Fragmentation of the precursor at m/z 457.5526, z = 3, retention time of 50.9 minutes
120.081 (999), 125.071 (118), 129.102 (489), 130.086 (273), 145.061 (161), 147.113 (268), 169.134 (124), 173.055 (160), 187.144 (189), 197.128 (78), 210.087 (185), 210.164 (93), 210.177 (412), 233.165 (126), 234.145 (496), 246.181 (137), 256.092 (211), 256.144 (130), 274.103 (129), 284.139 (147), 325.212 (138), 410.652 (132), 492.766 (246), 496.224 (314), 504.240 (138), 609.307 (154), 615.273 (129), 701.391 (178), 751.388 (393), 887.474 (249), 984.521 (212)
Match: DKDAGQFIC(mmts)TVK
Estimated confidence: highly likely, 90%
Chemical formula: C58H95N15O19S2 | Calculated monoisotopic mass: 1369.6370 Da | Error: -0.8 ppm | Matched intensity: 38% | Species: Caenorhabditis elegans | Residues the ladder does not order: D1-Q6, C9-T10
What each peak is: imm F at 120.081, y1-18 at 129.102, y1-17 at 130.086, y1 at 147.113, y2 at 246.181, y4 at 496.224, y5 at 609.307, b6 at 615.273

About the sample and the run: Species in the dataset: Caenorhabditis elegans and Homo sapiens. Proteins were subjected to digestion with trypsin. Fragmentation by HCD.